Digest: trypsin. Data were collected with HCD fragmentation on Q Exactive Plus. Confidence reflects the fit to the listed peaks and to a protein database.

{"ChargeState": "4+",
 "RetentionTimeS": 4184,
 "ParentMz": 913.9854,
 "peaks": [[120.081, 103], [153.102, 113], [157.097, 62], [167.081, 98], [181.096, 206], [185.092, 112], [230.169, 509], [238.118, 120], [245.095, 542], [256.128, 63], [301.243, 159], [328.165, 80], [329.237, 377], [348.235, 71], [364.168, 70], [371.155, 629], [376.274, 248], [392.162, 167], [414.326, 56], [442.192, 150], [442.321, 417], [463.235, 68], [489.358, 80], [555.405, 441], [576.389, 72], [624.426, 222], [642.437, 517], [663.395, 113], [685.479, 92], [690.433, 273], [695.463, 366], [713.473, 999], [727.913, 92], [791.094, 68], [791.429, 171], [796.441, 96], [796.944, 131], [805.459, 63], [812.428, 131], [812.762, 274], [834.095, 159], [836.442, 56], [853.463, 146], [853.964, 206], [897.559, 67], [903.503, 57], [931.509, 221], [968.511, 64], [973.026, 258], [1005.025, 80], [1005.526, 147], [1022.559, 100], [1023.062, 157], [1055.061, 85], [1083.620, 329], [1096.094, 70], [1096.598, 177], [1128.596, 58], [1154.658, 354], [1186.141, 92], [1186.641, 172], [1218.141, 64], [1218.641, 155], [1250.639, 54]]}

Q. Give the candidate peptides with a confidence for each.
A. [+229.1629]-VIISAPSADAPM[+15.9949]FVM[+15.9949]GVNHEK[+229.1629]YDNSLK[+229.1629] (99%)

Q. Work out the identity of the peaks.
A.
120.081: Imm-F
157.097: int. GV
167.081: int. PS-18
185.092: int. PS
230.169: tag ion
238.118: int. SAP-18
245.095: int. PM[+15.9949]
256.128: int. SAP
301.243: a1
329.237: b1
371.155: int. PSAD
376.274: y1
392.162: int. PM[+15.9949]F
414.326: a2
442.192: int. PSADA
442.321: b2
489.358: y2
555.405: b3
576.389: y3
624.426: b4-18
642.437: b4
663.395: y7^2
685.479: a5
690.433: y4
695.463: b5-18
713.473: b5
727.913: y8^2
796.441: y9^2
796.944: y9^2 iso1
805.459: y5
853.463: y10^2
853.964: y10^2 iso1
897.559: b7
931.509: y12^2
973.026: y13-64^2
1005.025: y13^2
1005.526: y13^2 iso1
1083.620: b9
1154.658: b10

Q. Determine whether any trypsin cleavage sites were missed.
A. The sequence shows 1: after K21.

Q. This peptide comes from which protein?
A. Glyceraldehyde-3-phosphate dehydrogenase (Gapdh, P16858), residues 117 to 143; the same sequence is also encoded elsewhere (other genes: 3).